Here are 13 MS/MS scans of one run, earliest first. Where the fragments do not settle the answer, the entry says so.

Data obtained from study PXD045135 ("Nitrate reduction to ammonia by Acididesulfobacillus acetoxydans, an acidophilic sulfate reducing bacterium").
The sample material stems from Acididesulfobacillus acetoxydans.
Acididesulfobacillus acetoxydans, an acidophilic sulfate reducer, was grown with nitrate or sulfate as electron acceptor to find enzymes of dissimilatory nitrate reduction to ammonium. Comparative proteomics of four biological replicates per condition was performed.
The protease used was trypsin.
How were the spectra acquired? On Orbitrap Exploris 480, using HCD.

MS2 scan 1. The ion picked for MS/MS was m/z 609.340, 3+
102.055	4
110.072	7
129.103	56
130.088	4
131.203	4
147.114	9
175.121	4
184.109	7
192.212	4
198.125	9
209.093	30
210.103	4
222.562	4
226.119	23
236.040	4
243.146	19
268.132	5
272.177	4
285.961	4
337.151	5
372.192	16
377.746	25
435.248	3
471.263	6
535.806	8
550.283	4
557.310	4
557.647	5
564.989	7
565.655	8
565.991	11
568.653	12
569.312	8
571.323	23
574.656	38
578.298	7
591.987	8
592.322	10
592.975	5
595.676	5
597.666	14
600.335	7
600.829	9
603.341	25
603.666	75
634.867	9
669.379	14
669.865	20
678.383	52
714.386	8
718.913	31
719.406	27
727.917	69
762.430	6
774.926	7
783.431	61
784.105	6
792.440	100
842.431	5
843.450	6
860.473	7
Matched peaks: E immonium (102.06); y1 (175.12); b2-NH3 (226.12); b2 (243.15); y2 (272.18); b3 (372.19); y6++ (377.75); b4 (471.26); y15+++ (571.32); precursor-H2O+++ (603.34); precursor-NH3+++ (603.67); y11++ (634.87); y12-H2O++ (669.38); y12-NH3++ (669.87); y12++ (678.38); y13-H2O++ (718.91); y13-NH3++ (719.41); y13++ (727.92); y14-H2O++ (783.43); y14++ (792.44)
Suggested sequence: NKEVSSAQIDRGRIPR
Estimated confidence: 0.90
Mods: none | Formula: C75H132N28O25

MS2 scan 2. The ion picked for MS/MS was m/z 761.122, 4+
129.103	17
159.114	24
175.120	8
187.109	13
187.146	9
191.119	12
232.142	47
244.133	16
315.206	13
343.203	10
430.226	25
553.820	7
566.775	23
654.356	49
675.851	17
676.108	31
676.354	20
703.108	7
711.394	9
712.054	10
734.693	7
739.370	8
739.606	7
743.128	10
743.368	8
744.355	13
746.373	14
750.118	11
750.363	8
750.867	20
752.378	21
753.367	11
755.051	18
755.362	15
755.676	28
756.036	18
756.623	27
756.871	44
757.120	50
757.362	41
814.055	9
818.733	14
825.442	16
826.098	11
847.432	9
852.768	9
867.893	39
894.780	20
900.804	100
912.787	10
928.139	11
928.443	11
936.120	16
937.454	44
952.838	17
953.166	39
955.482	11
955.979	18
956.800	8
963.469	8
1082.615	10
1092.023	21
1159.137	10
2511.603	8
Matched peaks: y1 (175.12); a2 (191.12); y2 (232.14); y8++ (430.23); y11++ (566.78); b12++ (654.36); y27++++ (743.37); precursor-H2O++++ (756.62); precursor-NH3++++ (756.87); precursor-NH3++++ isotope (757.12); y22+++ (814.06); y16++ (867.89); b26+++ (937.45); b17++ (955.48); b17++ isotope (955.98); b20++ (1092.02)
Suggested sequence: AFAGVRPLHRSDSEWAEGSEGGRVEEGR
Estimated confidence: 0.60

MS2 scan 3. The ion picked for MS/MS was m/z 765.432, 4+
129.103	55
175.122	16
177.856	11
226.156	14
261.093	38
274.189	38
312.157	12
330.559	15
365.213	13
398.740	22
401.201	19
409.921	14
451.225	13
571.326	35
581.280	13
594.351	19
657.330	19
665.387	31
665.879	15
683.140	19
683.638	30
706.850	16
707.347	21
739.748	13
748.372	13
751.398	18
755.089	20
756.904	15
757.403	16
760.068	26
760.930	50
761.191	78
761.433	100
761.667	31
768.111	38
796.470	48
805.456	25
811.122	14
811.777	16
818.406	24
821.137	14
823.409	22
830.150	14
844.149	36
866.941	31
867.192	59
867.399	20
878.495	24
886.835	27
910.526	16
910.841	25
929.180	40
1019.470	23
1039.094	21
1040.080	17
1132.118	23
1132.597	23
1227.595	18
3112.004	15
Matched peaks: y1 (175.12); y2 (274.19); b3-H2O (312.16); y7++ (398.74); b4 (401.20); y5 (571.33); y25++++ (683.14); b21+++ (755.09); b7 (757.40); precursor-H2O++++ (760.93); precursor-NH3++++ (761.19); y21+++ (768.11); y7 (796.47); y22+++ (811.12); b23+++ (830.15); y23+++ (844.15); y24+++ (886.84); y25+++ (910.53); b26+++ (929.18); y19++ (1039.09); b21++ (1132.12)
Suggested sequence: ESIAKVEPKPAEVRESIAKAEPKPAEVR
Estimated confidence: 0.90
Mods: none | Formula: C134H228N38O43

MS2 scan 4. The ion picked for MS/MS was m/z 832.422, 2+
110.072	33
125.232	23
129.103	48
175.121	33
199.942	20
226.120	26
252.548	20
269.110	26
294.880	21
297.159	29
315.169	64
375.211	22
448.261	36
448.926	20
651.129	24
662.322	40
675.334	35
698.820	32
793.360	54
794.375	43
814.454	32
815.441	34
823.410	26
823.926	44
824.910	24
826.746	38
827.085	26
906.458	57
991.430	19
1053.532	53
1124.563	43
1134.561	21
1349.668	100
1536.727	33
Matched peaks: y1 (175.12); int. PQ (226.12); b3-H2O (297.16); b3 (315.17); y7 (662.32); y13++ (675.33); y8 (793.36); precursor-H2O++ (823.41); y9 (906.46); y10 (1053.53); y11 (1124.56); y13 (1349.67)
Suggested sequence: KGEPQAFLMGNSATGR
Estimated confidence: 0.90
Mods: none | Formula: C70H114N22O23S

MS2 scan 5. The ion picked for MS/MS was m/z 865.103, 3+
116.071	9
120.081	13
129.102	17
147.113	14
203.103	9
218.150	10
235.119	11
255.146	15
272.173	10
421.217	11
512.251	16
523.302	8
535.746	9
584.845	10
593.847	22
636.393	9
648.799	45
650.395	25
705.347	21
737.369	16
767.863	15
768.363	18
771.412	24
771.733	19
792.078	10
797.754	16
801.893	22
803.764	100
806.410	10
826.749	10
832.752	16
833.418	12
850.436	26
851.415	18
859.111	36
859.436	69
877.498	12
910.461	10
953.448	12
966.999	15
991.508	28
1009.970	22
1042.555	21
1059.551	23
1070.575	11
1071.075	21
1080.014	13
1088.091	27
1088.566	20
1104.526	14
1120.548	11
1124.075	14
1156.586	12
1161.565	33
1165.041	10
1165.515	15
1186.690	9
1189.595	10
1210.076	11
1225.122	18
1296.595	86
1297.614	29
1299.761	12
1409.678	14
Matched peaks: F immonium (120.08); y2-NH3 (255.15); y2 (272.17); b12++ (737.37); y13++ (767.86); y13++ isotope (768.36); b13++ (801.89); y7 (806.41); precursor-NH3+++ (859.44); y16++ (953.45); y9 (991.51); y17++ (1009.97); b9 (1059.55); b19++ (1104.53); y10 (1120.55); b20++ (1161.57); b21++ (1210.08)
Suggested sequence: ASFLRLNQEREEEGQTTFANPR
Estimated confidence: 0.90
Mods: none | Formula: C110H173N35O38

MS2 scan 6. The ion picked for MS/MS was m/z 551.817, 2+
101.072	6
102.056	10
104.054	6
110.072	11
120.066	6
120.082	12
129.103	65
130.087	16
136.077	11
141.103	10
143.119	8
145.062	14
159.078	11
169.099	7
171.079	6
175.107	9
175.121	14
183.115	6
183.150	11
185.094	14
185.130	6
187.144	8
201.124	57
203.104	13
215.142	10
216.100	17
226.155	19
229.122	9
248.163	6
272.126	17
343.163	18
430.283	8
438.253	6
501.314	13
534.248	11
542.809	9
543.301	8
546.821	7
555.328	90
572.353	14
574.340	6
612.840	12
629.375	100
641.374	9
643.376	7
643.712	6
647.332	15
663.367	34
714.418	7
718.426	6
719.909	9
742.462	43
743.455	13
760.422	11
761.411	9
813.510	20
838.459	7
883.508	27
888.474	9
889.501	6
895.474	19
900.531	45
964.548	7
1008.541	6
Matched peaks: int. SA (159.08); a2 (175.11); y1 (175.12); b2-H2O (185.09); int. AL (185.13); b2 (203.10); b3-H2O (272.13); b4-H2O (343.16); y4 (430.28); y5 (501.31); precursor-H2O++ (542.81); precursor-NH3++ (543.30); y6-NH3 (555.33); y6 (572.35); y7 (629.38); y8 (742.46); y9 (813.51); y10-NH3 (883.51); y10 (900.53)
Suggested sequence: TTSALGAALAAR
Estimated confidence: 0.99
Mods: none | Formula: C46H83N15O16

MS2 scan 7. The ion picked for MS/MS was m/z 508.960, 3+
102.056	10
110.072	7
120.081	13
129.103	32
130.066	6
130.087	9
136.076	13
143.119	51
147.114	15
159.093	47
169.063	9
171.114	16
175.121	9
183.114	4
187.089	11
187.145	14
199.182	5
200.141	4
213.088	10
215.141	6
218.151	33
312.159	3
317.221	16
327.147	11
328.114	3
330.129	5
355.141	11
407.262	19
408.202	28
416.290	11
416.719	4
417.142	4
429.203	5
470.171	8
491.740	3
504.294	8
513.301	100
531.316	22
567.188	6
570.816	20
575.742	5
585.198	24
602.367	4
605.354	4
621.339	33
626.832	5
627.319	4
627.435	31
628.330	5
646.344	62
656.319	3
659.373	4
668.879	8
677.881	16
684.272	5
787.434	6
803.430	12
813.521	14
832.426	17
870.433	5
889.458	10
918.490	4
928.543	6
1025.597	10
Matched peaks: a2 (143.12); W immonium (159.09); b2 (171.11); y1 (175.12); int. LT-CO (187.15); int. DP (213.09); int. LT (215.14); int. DPD (328.11); y6++ (407.26); y8-H2O++ (504.29); y8++ (513.30); y9++ (570.82); y10++ (621.34); y5 (627.44); y11-H2O++ (668.88); y11++ (677.88); y6 (813.52); y7 (928.54); y8 (1025.60)
Suggested sequence: GLLTDPDWPKKVR
Estimated confidence: 0.99
Mods: none | Formula: C70H113N19O19

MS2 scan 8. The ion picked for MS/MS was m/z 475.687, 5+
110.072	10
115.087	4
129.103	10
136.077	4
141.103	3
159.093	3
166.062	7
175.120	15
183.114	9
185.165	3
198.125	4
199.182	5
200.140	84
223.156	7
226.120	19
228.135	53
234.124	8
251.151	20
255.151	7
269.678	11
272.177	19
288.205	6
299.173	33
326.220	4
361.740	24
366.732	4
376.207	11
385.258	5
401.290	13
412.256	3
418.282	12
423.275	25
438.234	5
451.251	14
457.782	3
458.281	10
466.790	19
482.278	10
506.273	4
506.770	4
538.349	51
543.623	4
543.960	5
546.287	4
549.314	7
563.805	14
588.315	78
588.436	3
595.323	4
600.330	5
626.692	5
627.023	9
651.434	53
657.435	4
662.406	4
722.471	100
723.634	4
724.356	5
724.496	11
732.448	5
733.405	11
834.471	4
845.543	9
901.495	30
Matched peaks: y1 (175.12); a2 (185.17); y10++ (549.31); y17+++ (626.69); y17+++ isotope (627.02); y15++ (834.47)
Suggested sequence: LVVGKPLTLDQLKAPEGVANRR
Estimated confidence: 0.60
Further peaks fit a co-eluting peptide: NLALHLLR (2+, m/z 475.30): b2 (228.14); y2 (288.21); b3 (299.17); y3 (401.29); b4 (412.26); y4 (538.35); y5 (651.43); y6 (722.47)

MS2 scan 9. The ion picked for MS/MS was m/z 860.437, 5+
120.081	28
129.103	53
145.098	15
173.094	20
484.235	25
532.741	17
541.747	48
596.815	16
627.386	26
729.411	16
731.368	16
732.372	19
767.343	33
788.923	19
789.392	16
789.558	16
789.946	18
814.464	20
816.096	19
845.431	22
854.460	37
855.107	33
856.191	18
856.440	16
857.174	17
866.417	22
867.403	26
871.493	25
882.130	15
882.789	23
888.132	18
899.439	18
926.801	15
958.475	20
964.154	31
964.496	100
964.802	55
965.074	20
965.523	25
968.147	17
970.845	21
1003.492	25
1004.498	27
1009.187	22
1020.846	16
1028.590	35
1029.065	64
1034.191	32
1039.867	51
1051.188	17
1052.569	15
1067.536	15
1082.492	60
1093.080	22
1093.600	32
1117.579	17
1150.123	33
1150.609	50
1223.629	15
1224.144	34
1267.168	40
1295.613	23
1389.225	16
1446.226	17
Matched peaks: F immonium (120.08); y1-H2O (129.10); a2 (145.10); b2 (173.09); b9++ (484.24); b10-H2O++ (532.74); b10++ (541.75); y6 (627.39); y13++ (729.41); b7 (767.34); y15++ (814.46); y22+++ (816.10); b8 (866.42); y16++ (871.49); y26+++ (964.15); y26+++ isotope (964.50); y28+++ (1020.85); y29+++ (1039.87); b10 (1082.49); y20++ (1093.08); y21++ (1150.12); y22++ (1223.63); y23++ (1267.17); b13 (1295.61)
Suggested sequence: ATFKDGM[Oxidation]VTDVGGINDQSFNEGAWNGLQKFGQKNPGVQVK
Estimated confidence: 0.90
Mods: oxidation on M7 | Formula: C188H289N53O61S

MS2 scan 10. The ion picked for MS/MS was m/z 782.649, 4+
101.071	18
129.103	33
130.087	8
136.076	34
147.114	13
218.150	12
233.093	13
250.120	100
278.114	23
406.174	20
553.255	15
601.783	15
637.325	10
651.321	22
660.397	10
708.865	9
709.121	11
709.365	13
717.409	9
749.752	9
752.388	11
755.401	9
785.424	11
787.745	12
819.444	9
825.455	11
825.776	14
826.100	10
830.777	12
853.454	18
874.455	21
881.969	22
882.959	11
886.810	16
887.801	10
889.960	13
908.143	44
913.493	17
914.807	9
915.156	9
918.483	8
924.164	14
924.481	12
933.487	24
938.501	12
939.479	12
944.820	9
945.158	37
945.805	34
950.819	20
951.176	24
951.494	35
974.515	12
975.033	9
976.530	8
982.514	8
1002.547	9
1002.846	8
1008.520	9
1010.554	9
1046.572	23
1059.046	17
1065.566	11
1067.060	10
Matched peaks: Q immonium (101.07); y1-H2O (129.10); y1-NH3 (130.09); Y immonium (136.08); y1 (147.11); y2 (218.15); a2 (250.12); b2 (278.11); b3 (406.17); y13++ (755.40); y22+++ (787.75); y23+++ (825.46); y15++ (853.45); y24+++ (874.46); y16++ (881.97); y25+++ (908.14); y26+++ (950.82); y18++ (974.52); y20++ (1067.06)
Suggested sequence: NYQTM[Oxidation]LDLNAGKGPVYMRTEEAIANLAK
Estimated confidence: 0.90
Mods: oxidation on M5 | Formula: C135H219N37O44S2

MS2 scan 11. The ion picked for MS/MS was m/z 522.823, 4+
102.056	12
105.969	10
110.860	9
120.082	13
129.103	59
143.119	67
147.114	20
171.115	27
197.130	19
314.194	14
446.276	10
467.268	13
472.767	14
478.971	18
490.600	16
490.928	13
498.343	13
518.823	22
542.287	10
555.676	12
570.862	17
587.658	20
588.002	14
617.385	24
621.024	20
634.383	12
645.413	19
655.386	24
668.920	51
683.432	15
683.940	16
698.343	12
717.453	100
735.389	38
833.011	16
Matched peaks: E immonium (102.06); y1-H2O (129.10); a2 (143.12); y1 (147.11); b2 (171.12); int. PV (197.13); y12+++ (446.28); b5 (542.29); y10++ (570.86); b6 (655.39); y12++ (668.92); y13++ (717.45); b7-NH3 (735.39)
Suggested sequence: AVENKLPPVLDLIRGNIVK
Estimated confidence: 0.90
Mods: none | Formula: C95H166N26O26

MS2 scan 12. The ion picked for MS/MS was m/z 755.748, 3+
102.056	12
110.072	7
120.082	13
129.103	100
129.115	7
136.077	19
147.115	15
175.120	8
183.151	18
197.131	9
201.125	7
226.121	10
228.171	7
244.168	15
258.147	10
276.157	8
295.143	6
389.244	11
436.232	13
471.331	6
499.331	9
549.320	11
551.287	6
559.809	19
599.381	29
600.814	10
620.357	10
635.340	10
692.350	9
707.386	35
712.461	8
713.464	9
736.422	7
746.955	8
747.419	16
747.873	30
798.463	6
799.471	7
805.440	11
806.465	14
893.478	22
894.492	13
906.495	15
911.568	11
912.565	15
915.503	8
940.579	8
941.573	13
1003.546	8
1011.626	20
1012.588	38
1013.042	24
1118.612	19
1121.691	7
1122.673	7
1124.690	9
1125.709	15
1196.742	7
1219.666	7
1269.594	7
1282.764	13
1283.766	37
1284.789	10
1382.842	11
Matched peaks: H immonium (110.07); F immonium (120.08); R immonium (129.12); y1 (175.12); int. VSA (258.15); y4 (436.23); y5 (549.32); y11-NH3++ (551.29); y11++ (559.81); y6 (620.36); int. PVMGHI (635.34); y7 (707.39); y8 (806.47); y9 (893.48); b19-H2O++ (906.50); b19++ (915.50); y10-H2O (1003.55); y11 (1118.61); y12 (1219.67)
Suggested sequence: AGIPVMGHIGLTPQSVSALGGFR
Estimated confidence: 0.90
Mods: none | Formula: C101H165N29O28S

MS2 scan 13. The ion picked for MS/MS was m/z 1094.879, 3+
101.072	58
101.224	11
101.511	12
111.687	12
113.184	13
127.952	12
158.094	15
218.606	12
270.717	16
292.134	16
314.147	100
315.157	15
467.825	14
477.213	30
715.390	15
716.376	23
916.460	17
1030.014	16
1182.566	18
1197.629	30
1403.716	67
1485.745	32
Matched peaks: Q immonium (101.07); a2 (158.09); int. QY (292.13); b3 (314.15); b4 (477.21); y5 (716.38); y7 (916.46); y10 (1197.63); y24++ (1403.72)
Suggested sequence: NAQYPAYLGNVYFWGLNNPALAESYYRK
Estimated confidence: 0.60